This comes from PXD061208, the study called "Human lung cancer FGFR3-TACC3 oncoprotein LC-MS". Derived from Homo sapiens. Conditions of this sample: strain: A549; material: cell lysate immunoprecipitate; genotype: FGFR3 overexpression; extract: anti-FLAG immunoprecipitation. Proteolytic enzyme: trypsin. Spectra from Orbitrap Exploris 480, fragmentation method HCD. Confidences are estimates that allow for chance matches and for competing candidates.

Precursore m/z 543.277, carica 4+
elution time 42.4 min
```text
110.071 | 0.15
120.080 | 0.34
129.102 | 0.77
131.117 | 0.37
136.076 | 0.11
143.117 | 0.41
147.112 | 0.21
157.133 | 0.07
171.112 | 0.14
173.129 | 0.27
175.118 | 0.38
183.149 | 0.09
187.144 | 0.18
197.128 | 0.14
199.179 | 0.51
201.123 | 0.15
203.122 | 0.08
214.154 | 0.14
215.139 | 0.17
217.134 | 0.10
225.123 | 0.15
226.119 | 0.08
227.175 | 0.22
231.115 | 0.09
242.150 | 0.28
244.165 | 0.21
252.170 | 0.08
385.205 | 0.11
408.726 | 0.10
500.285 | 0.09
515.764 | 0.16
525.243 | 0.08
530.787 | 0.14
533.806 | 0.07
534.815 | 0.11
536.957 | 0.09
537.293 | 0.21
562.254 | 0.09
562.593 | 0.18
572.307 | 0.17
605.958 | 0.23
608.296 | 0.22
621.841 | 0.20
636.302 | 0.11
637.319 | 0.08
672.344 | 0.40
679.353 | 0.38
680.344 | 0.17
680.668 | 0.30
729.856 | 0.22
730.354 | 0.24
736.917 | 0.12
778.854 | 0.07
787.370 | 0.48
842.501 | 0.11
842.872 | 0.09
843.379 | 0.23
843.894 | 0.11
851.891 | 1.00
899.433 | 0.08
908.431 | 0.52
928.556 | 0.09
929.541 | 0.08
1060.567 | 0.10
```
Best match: LQLLEDDKENRYW(diox)IFR - 80%; other - 20%
Neutral mass: 2169.079 Da
Peak assignments:
* 120.08 = imm F
* 136.08 = imm Y
* 175.12 = y1
* 214.15 = a2
* 225.12 = b2-NH3
* 242.15 = b2
* 605.96 = y13^3
* 608.30 = y8^2
* 672.34 = y9^2
* 729.86 = y10^2
* 730.35 = y10^2 13C
* 778.85 = y11-NH3^2
* 787.37 = y11^2
* 843.38 = y12-NH3^2
* 851.89 = y12^2
* 899.43 = y13-H2O^2
* 908.43 = y13^2